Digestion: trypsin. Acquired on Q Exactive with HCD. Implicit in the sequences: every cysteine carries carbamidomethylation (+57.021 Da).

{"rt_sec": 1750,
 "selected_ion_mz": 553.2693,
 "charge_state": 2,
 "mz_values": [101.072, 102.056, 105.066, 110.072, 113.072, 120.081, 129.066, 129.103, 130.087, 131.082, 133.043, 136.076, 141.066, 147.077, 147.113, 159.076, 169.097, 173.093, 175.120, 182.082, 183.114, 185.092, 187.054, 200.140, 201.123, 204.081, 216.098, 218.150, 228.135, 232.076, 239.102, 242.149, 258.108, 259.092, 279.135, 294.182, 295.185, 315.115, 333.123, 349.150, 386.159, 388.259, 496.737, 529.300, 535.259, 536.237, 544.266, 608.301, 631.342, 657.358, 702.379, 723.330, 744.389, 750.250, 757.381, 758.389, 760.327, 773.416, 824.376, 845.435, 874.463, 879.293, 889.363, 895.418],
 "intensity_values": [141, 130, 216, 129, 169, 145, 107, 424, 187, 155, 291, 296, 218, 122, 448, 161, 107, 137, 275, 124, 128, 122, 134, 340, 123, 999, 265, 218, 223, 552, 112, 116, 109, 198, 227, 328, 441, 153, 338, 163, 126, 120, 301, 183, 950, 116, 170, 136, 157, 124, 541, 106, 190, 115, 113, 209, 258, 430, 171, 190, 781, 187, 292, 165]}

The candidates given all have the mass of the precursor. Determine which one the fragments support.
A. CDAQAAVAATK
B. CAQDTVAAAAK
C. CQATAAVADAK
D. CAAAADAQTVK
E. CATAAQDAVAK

The answer is E. b and y ions that find a matching peak: 1 for A, 4 for B, 2 for C, 3 for D and 9 for E.

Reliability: almost certain
Interpreted peaks: 147.11 is y1, 218.15 is y2, 388.26 is y4, 631.34 is y6, 702.38 is y7, 773.42 is y8, 874.46 is y9, 232.08 is b2, 333.12 is b3, 129.10 is y1-H2O, 130.09 is y1-NH3, 200.14 is y2-H2O, 201.12 is y2-NH3, 315.12 is b3-H2O, 133.04 is a1, 204.08 is a2, 544.27 is precursor-H2O++, 242.15 is internal AVA, 101.07 is imm(Q)